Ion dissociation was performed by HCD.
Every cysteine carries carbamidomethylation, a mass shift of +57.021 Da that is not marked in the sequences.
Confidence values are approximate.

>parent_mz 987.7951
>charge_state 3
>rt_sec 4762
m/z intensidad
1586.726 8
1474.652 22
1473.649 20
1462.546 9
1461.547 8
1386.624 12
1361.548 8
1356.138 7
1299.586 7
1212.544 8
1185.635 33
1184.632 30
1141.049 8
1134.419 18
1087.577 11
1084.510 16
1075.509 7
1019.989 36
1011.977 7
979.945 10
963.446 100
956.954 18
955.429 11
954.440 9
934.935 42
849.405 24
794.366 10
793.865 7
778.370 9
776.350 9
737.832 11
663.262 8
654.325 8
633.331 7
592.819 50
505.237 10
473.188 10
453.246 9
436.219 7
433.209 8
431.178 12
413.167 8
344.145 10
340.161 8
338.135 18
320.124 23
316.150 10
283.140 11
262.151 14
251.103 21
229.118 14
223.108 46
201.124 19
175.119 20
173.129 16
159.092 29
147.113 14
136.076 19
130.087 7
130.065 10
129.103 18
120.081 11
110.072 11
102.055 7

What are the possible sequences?
SYSLDDLEIGPGQLSSSTFDSEKNESR
Conf.: high, 99%

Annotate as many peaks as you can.
Imm-E (102.055), Imm-F (120.081), Imm-Y (136.076), int(SL-CO) (173.129), y1 (175.119), int(SL) (201.124), a2 (223.108), int(LD) (229.118), b2 (251.103), y2 (262.151), int(PGQ) (283.140), int(SLD) (316.150), b3-H2O (320.124), b3 (338.135), int(GPGQ) (340.161), int(LDD) (344.145), int(SLDD) (431.178), b4-H2O (433.209), int(DDLE) (473.188), y4 (505.237), y5 (633.331), b6-H2O (663.262), b7-H2O (776.350), y14²⁺ (793.865), y14²⁺+i (794.366), y7 (849.405), y17²⁺ (934.935), y18-H2O²⁺ (954.440), y18²⁺ (963.446), y19²⁺ (1019.989), y20²⁺ (1084.510), y21²⁺ (1141.049), y10 (1212.544), y11 (1299.586), y25²⁺ (1356.138), y12 (1386.624), y13 (1473.649), y13+i (1474.652), y14 (1586.726)

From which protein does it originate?
LIM domain and actin-binding protein 1 (LIMA1, Q9UHB6), residues 228 to 254.

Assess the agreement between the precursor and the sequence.
Expected m/z 987.7914; deviation +3.8 ppm.

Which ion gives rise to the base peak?
m/z 963.446 represents y18²⁺, namely the last 18 residues (GPGQLSSSTFDSEKNESR), charge 2+.

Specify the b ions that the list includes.
b2 and b3.